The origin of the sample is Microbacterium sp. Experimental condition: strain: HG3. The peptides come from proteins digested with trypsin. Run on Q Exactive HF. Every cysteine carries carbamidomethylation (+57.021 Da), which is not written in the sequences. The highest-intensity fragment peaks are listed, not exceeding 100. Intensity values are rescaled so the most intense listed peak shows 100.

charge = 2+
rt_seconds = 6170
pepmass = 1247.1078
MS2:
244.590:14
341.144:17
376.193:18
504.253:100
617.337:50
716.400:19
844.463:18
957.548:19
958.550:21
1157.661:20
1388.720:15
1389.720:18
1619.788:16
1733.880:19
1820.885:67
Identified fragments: 376.193 is y4; 504.253 is y6; 617.337 is y7; 716.400 is y8; 844.463 is y9; 957.548 is y10; 958.550 is y10 isotope; 1157.661 is y12; 1388.720 is y14; 1389.720 is y14 isotope
Suggested sequence: ASVGDMLSNTECASIIQVIGAGSGR [90%]
Elemental formula: C101H173N31O38S2; Theoretical neutral mass: 2492.1999 Da; Precursor error: +0.5 ppm; Matched intensity: 69%; Bond coverage: 8 of 24; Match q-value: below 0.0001